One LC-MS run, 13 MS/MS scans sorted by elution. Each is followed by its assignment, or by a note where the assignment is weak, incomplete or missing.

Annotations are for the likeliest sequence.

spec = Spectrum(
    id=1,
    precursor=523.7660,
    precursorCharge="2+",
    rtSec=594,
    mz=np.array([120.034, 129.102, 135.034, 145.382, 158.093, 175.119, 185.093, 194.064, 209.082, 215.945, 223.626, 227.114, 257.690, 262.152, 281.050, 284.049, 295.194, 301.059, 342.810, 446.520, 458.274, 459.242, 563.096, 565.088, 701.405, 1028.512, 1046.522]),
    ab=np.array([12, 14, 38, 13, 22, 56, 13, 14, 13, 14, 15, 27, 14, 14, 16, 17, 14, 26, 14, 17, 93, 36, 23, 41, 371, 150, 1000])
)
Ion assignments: 175.12: y1 +R; 262.15: y2 +S; 458.27: y4 +PV; 701.41: y6 +SR; 459.24: y8(2+) +TD; 158.09: y1-NH3; 1046.52: precursor
Suggested sequence: ETDSRPVSR (good, 95%)
Mass error: +2.1 ppm

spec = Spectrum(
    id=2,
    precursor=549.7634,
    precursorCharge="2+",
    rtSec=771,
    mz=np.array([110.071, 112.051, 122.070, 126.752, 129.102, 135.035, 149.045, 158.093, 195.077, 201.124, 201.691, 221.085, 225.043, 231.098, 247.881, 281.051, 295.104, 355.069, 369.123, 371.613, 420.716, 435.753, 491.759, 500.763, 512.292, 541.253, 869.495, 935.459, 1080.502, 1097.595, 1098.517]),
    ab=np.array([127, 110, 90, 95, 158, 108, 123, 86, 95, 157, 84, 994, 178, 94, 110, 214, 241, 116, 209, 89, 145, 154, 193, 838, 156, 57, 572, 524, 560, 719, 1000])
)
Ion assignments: -
Suggested sequence: not identified

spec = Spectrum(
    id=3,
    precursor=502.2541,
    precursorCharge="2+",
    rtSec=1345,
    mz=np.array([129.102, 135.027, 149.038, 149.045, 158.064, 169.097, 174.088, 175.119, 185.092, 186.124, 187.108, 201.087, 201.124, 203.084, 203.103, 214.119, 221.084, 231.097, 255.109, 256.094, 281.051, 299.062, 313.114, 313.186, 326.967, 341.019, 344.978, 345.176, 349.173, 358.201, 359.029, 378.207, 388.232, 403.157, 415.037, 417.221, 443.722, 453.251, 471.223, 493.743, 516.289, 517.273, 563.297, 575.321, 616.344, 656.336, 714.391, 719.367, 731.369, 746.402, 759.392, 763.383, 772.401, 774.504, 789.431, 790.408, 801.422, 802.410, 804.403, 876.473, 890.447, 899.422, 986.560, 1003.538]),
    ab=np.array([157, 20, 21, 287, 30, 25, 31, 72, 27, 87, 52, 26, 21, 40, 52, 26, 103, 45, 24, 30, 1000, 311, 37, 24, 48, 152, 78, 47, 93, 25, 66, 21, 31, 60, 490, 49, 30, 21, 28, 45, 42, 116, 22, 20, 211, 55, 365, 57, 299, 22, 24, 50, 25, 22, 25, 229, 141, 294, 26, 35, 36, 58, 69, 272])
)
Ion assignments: 175.12: y1 +R; 417.22: y3 +NQ; 516.29: y4 +V; 714.39: y6 +PT; 801.42: y7 +S; 203.08: b2 +CV; 493.74: precursor-NH3(2+)
Suggested sequence: CVSPTVNQR (good, 85%)
Mass error: +2.0 ppm
Probably mixed in: NSADVENVR, 2+, precursor 502.24. Ions: 388.23: y3; 517.27: y4; 616.34: y5; 731.37: y6; 802.41: y7

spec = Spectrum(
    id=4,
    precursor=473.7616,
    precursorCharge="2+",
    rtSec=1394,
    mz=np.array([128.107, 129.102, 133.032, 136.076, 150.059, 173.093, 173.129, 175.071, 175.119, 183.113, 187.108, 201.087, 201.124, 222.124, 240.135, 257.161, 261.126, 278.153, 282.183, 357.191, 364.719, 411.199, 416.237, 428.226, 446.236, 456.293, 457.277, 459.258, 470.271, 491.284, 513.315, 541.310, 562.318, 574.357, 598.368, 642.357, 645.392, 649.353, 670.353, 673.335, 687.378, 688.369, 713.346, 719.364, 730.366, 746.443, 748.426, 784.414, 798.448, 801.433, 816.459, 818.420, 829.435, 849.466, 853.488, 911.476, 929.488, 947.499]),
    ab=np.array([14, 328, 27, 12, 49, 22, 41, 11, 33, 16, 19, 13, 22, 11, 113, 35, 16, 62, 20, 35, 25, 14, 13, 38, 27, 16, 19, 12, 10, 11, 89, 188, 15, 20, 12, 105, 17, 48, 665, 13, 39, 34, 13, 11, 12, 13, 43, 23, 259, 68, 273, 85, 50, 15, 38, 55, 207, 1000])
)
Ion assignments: 818.42: y7; 730.37: b6; 829.44: b7 +V; 541.31: y5-NH3; 240.14: b2-H2O; 713.35: b6-NH3
Suggested sequence: KEMRANVV (fair, 75%)

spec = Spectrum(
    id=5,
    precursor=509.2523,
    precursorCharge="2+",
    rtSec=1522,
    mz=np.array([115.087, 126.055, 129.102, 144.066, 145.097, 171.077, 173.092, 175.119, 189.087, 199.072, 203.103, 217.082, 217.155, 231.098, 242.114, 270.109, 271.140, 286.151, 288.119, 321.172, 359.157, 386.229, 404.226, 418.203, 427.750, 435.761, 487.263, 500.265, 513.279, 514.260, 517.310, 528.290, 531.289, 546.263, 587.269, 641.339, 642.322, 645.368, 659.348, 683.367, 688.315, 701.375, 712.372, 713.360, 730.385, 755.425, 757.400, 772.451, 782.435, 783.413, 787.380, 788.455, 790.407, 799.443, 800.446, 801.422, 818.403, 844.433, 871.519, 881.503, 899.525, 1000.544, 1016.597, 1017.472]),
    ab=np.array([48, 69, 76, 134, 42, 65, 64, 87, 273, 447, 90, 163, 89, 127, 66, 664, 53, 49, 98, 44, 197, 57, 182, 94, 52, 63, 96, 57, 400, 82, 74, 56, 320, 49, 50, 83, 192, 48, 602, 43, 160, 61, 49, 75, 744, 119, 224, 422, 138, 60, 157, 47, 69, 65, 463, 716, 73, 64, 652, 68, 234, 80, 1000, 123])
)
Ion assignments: 546.26: y4; 659.35: y5 +L; 730.39: y6 +A; 801.42: y7 +A; 217.08: b2 +DT; 288.12: b3 +A; 359.16: b4 +A; 286.15: y2-NH3; 641.34: y5-H2O; 642.32: y5-NH3; 321.17: y5-H2O(2+); 712.37: y6-H2O; 713.36: y6-NH3; 783.41: y7-H2O; 199.07: b2-H2O; 270.11: b3-H2O; 189.09: a2; 513.28: internal LENR
Suggested sequence: DTAALENRQ (good, 95%)
Mass error: +1.3 ppm

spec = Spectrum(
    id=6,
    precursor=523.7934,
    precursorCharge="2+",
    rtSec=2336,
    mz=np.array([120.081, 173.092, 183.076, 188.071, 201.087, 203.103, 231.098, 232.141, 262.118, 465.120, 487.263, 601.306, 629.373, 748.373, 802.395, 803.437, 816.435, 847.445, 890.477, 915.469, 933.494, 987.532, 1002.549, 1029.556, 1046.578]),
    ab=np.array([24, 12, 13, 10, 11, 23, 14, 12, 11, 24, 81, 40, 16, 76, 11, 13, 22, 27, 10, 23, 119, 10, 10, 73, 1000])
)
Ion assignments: 890.48: y7; 915.47: b7; 1046.58: precursor
Suggested sequence: REIQRTML (tentative, 55%)
Probably mixed in: EAVFNPQSR, 2+, precursor 524.27. Ions: 201.09: b2; 487.26: y4; 601.31: y5; 748.37: y6; 847.45: y7

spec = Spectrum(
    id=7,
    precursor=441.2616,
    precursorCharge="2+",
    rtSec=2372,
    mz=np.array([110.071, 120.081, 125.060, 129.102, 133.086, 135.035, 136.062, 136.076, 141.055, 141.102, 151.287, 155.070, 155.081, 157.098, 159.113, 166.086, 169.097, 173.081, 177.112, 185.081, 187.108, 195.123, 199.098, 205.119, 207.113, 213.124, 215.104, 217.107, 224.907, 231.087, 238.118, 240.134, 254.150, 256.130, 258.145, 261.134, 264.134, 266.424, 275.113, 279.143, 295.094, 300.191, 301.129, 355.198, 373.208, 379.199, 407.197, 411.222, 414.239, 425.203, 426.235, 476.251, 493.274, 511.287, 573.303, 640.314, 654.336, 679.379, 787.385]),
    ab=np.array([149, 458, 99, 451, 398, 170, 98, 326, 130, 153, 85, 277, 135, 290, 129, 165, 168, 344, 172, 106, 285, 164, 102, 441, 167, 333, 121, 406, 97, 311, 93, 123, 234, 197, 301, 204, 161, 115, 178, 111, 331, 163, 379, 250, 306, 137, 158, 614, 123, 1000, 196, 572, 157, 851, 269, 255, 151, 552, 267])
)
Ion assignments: -
Suggested sequence: no reliable match

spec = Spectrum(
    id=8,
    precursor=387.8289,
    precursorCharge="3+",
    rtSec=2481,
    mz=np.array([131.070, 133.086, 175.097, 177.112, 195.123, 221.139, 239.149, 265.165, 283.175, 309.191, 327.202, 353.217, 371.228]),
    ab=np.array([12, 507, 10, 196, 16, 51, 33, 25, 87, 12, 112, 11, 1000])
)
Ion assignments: -
Suggested sequence: not identified

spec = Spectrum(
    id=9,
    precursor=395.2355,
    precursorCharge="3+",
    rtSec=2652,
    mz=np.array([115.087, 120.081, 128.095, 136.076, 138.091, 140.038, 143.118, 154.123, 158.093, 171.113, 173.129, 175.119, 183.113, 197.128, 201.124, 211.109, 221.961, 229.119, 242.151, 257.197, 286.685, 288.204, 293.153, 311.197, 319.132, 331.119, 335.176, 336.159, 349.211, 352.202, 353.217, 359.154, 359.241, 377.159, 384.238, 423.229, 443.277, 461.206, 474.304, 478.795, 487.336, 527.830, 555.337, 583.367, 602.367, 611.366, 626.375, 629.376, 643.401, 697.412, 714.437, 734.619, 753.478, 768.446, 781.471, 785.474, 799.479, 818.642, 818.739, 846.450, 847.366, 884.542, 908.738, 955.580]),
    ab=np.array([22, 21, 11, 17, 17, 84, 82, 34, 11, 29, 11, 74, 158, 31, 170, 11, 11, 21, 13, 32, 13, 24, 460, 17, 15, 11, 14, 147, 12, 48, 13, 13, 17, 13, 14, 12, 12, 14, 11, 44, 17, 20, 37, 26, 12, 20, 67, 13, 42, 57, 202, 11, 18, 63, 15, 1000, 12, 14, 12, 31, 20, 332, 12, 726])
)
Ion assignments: 175.12: y1 +R; 288.20: y2 +L; 629.38: y6; 799.48: y8 +AV; 955.58: y9 +R; 527.83: y10(2+) +V; 229.12: b2 +EV; 158.09: y1-NH3; 211.11: b2-H2O; 201.12: a2; 384.24: internal RAVG
Suggested sequence: EVRAVGQGVLR (good, 95%)
Mass error: +1.2 ppm

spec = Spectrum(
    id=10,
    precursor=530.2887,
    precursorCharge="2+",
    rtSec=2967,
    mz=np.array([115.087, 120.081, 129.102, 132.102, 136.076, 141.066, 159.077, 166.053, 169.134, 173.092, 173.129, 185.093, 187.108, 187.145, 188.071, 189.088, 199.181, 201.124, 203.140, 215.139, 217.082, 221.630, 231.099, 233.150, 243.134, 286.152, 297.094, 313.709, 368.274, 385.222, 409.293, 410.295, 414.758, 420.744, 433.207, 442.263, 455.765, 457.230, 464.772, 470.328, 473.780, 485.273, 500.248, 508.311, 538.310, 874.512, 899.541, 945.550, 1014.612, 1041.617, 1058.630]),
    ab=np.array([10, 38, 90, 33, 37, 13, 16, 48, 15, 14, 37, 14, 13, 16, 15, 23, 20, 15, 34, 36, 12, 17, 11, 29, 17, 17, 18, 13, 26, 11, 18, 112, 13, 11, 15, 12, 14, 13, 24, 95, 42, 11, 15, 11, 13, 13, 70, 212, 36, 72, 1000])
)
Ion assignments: -
Suggested sequence: none found

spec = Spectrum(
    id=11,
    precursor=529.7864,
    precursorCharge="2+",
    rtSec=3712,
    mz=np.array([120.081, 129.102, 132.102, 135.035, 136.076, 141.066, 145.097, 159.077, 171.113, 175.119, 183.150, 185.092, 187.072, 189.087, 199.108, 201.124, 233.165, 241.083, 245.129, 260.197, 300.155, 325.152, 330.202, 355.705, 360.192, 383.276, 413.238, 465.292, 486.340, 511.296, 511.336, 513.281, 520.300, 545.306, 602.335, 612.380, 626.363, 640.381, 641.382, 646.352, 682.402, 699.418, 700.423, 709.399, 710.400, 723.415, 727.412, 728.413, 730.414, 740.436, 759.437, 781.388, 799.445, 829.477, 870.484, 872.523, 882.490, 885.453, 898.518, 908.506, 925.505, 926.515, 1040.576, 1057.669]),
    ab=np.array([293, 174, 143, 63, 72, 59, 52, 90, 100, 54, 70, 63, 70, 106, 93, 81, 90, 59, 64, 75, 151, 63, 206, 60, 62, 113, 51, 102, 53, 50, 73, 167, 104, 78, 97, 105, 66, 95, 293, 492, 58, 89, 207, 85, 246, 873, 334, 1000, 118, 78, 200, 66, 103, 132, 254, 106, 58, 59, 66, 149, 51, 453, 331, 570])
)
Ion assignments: 175.12: y1 +R; 513.28: y5; 626.36: y6 +L; 723.42: y7 +P; 870.48: y8 +F; 189.09: b2 +TS; 120.08: immonium F
Suggested sequence: TSFPLSGPPR (good, 95%)
Mass error: +2.5 ppm
Probably mixed in: RLIQESPTL, 2+, precursor 528.81. Ions: 132.10: y1; 330.20: y3; 383.28: b3; 511.34: b4; 640.38: b5; 727.41: b6; 925.51: b8

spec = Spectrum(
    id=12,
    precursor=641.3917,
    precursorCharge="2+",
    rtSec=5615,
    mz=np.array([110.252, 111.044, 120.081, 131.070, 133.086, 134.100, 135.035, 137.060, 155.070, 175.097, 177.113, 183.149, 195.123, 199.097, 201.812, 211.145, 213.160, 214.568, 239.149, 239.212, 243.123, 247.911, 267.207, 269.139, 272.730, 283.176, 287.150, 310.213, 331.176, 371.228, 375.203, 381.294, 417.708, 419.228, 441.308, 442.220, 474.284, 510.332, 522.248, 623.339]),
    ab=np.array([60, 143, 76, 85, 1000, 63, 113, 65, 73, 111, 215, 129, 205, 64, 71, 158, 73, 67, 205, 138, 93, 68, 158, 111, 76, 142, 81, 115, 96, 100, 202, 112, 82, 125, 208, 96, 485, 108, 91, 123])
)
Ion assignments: -
Suggested sequence: unassigned

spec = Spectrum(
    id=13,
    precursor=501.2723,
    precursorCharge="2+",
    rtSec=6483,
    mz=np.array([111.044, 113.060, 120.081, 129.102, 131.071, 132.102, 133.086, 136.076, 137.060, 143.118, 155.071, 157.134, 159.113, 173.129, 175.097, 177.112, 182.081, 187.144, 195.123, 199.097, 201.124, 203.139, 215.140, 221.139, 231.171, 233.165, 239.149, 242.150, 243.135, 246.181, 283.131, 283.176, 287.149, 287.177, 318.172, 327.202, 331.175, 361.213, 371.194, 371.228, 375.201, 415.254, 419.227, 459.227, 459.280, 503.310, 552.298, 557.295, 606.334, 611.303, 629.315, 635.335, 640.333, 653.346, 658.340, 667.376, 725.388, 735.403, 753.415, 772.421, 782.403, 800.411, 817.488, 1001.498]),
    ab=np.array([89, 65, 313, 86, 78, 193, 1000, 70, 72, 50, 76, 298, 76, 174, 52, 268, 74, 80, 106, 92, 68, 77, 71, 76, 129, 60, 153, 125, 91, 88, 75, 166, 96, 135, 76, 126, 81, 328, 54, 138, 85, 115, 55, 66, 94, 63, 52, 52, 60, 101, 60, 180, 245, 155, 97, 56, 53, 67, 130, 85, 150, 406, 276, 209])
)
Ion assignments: -
Suggested sequence: no reliable match

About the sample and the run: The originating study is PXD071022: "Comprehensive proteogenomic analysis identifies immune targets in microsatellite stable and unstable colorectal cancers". The biological material was derived from Homo sapiens. Conditions of this sample: material: primary tumor tissue (colon); clinical group: colorectal adenocarcinoma; extract: HLA class I peptides (W6/32 immunoprecipitation). No protease was used to prepare these peptides. MS used: Orbitrap Ascend.